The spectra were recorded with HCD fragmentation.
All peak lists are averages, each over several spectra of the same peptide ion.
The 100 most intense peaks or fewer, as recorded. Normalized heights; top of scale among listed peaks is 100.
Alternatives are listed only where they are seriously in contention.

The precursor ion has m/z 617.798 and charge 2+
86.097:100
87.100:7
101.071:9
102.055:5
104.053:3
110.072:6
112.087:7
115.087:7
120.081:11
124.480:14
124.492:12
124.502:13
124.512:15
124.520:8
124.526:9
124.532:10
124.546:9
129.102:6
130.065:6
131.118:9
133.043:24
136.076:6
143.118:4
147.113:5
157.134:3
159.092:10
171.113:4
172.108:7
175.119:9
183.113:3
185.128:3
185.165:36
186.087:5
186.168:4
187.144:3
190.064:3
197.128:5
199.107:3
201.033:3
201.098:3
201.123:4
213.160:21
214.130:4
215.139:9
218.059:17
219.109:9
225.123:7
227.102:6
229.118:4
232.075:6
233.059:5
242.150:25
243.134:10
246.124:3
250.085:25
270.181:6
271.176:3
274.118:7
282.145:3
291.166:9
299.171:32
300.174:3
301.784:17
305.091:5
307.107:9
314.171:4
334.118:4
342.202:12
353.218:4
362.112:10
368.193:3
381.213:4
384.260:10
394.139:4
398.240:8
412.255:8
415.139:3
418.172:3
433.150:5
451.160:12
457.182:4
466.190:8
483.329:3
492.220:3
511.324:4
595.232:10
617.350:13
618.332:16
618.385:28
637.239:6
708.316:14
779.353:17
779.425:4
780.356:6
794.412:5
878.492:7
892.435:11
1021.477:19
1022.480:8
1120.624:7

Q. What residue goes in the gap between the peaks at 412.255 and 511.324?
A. The step is 99.069; valine (V) has residue mass 99.068 and matches it.

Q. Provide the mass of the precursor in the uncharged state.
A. 1233.581 Da; that is (m/z − 1.00728) times 2.

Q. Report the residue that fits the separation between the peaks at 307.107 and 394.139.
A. The gap is 87.032, which matches serine (S), residue mass 87.032.

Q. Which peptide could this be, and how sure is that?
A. {"LQGIVSWGSGC[Carbamidomethyl]A": "99%"}

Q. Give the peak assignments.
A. 250.09 y2, 307.11 y3, 394.14 y4, 451.16 y5, 637.24 y6, 242.15 b2, 299.17 b3, 412.26 b4, 511.32 b5, 232.08 y2-H2O, 433.15 y5-H2O, 225.12 b2-NH3, 282.15 b3-NH3, 271.18 a3, 384.26 a4, 483.33 a5, 270.18 int GIV, 305.09 int SGC[Carbamidomethyl], 362.11 int GSGC[Carbamidomethyl], 398.24 int QGIV, 418.17 int SWGS, 86.10 Imm-L/I, 101.07 Imm-Q, 133.04 Imm-C(cam), 159.09 Imm-W, 87.10 Imm-L/I 13C, 300.17 b3 13C